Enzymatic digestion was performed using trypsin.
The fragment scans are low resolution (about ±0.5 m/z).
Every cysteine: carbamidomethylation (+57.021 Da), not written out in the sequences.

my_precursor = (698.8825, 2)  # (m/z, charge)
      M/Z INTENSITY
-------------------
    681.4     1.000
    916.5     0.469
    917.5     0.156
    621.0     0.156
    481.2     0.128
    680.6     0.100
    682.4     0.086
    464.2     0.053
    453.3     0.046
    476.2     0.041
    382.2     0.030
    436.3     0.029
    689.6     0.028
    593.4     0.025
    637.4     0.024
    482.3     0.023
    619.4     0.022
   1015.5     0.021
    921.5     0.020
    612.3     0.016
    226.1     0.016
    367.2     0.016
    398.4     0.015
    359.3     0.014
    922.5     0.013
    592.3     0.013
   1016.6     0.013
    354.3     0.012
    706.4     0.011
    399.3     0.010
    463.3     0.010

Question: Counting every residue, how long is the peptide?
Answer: Length: 13 residues.

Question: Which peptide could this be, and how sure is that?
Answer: VGPQVPLSE(+14.02)PGFR
Certainty: 90%

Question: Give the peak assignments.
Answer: 916.5 is y8 | 917.5 is y8 isotope | 621.0 is y11++ | 481.2 is b5 | 464.2 is b5-NH3 | 453.3 is a5 | 476.2 is y4 | 382.2 is b4 | 482.3 is b5 isotope | 619.4 is y5 | 1015.5 is y9 | 921.5 is b9 | 226.1 is a3 | 922.5 is b9 isotope | 1016.6 is y9 isotope

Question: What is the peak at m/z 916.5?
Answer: m/z 916.5 corresponds to y8, i.e. the last 8 residues (PLSEPGFR), charge 1+.

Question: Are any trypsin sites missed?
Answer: Zero missed sites.